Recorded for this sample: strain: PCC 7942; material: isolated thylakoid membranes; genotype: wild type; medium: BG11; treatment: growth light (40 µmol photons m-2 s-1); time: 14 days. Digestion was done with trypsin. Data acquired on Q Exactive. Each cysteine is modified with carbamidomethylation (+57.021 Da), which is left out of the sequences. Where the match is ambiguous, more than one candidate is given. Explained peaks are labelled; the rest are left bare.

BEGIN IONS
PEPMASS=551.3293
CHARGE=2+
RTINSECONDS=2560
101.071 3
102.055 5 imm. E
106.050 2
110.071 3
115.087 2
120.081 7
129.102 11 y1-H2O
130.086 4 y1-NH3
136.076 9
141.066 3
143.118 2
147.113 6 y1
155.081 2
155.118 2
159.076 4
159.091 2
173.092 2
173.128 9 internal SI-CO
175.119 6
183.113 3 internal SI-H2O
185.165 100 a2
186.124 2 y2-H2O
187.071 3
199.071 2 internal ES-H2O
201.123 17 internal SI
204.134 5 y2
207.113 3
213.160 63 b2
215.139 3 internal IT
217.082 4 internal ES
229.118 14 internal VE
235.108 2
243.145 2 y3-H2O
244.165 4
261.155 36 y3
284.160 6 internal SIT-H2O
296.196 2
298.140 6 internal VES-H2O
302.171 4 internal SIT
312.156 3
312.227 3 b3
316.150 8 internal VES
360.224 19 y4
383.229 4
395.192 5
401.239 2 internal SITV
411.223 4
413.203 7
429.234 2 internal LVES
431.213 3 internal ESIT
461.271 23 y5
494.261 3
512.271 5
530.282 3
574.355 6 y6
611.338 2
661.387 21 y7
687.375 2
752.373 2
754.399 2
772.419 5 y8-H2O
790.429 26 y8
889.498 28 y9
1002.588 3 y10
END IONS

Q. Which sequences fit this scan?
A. VLVESITVGGK
Probability correct: 99%

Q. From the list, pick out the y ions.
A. y1, y2, y3, y4, y5, y6, y7, y8, y9 and y10.